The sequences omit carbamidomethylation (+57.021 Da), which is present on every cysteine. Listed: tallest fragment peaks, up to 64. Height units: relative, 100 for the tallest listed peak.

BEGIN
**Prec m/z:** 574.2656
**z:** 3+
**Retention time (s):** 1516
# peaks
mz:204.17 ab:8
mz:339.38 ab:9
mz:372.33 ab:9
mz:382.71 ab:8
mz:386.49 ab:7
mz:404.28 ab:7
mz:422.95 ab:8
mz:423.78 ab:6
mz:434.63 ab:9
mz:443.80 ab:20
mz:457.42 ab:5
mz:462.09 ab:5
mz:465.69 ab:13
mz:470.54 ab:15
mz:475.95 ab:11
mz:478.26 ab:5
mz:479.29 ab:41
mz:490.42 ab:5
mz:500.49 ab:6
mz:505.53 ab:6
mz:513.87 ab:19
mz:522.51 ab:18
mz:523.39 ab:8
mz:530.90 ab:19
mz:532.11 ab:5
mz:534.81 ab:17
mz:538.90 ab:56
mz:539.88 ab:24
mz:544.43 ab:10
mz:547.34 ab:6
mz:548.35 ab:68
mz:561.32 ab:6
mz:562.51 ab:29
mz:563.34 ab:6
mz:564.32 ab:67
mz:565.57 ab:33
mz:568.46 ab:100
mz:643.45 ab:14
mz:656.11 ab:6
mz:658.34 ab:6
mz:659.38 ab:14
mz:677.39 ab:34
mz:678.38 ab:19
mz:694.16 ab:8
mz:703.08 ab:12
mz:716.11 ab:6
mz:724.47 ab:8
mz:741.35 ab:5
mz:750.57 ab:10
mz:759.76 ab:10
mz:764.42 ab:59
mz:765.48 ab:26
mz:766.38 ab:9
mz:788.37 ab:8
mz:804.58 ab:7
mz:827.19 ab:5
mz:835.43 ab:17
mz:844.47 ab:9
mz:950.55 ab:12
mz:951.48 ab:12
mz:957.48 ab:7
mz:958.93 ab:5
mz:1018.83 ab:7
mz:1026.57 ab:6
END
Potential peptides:
1. ICHTMQDASLCSLGK	99%
Chemical formula: C69H117N21O24S3 | Monoisotopic mass: 1719.7742 Da | Bonds covered: 11 of 14 | Measured neutral mass: 1719.775 Da | Residues whose order the peaks leave open: T4-Q6, G14-K15
Marked peaks: y2 204.17; y4 404.28; y5 564.32; y6 677.39; y6²⁺ 339.38; y7 764.42; y7²⁺ 382.71; y8 835.43; y9 950.55; y9²⁺ 475.95; y12²⁺ 656.11; y13²⁺ 724.47; y14²⁺ 804.58; b7²⁺ 443.80; b8 957.48; b8²⁺ 479.29; b12²⁺ 703.08; b13²⁺ 759.76; y5-NH3 547.34; b9-H2O²⁺ 513.87; b13-H2O²⁺ 750.57; b11²⁺ or y6-H2O 659.38; parent-H2O³⁺ 568.46; y6+i 678.38; y7+i 765.48

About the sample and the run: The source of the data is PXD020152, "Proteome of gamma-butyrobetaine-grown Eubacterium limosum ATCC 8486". The sample was prepared from Eubacterium limosum. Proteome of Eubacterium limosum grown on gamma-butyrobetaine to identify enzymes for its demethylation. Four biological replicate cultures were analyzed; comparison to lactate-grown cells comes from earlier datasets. Recorded for this sample: strain: ATCC 8486; genome: CP019962.1; material: cells; treatment: gamma-butyrobetaine as growth substrate; dose: 50 mM; medium: defined anaerobic low salt medium. Proteins were digested with trypsin. MS instrument: Orbitrap Fusion. Fragment masses are of low resolution, good to about 0.5 m/z.